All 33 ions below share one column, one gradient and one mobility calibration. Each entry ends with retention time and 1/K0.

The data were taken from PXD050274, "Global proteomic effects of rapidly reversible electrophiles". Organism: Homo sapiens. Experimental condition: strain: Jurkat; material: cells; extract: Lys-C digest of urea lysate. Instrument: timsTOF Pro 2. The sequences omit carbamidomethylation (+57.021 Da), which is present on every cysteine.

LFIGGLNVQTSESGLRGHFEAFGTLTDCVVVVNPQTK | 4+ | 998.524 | 43.8 min | 1.189
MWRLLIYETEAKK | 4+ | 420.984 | 33.3 min | 0.748
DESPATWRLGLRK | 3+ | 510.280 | 27.1 min | 0.775
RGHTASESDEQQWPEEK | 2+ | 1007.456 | 17.2 min | 1.114
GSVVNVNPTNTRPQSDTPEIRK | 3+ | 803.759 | 22.7 min | 0.972
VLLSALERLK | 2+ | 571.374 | 33.4 min | 0.959
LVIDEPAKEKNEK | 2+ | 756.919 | 17.7 min | 1.024
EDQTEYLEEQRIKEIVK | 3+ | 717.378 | 23.2 min | 0.920
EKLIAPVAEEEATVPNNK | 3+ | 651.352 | 27.0 min | 0.880
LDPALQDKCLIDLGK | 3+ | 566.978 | 33.5 min | 0.790
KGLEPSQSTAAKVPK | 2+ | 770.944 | 17.2 min | 1.089
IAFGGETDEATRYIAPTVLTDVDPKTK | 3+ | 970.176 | 37.5 min | 1.197
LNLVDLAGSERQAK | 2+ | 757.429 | 30.8 min | 1.086
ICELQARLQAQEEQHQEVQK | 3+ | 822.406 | 24.3 min | 1.035
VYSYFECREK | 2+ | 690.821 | 23.2 min | 0.995
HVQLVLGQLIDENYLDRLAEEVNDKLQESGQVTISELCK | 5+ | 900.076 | 52.8 min | 1.098
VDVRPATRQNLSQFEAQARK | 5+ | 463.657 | 23.8 min | 0.829
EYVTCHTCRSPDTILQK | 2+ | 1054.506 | 22.4 min | 1.173
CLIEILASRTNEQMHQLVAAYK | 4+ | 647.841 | 44.1 min | 0.890
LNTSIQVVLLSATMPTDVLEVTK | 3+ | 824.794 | 52.4 min | 0.958
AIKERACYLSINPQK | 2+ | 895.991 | 23.0 min | 1.117
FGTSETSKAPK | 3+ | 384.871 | 14.8 min | 0.748
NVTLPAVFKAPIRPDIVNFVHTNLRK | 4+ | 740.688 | 39.8 min | 1.025
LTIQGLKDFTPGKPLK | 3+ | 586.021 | 32.3 min | 0.872
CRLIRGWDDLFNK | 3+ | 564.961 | 34.5 min | 0.818
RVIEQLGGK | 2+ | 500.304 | 17.9 min | 0.855
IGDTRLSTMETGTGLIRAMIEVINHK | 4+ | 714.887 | 48.6 min | 0.946
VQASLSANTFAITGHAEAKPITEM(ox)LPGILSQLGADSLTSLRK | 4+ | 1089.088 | 46.0 min | 1.259
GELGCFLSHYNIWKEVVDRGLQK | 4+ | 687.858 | 42.9 min | 0.880
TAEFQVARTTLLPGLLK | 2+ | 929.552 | 39.7 min | 1.214
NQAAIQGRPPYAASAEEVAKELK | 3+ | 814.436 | 30.7 min | 1.075
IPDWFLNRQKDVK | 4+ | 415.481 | 30.1 min | 0.733
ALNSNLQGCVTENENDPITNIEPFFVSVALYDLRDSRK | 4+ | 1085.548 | 51.6 min | 0.977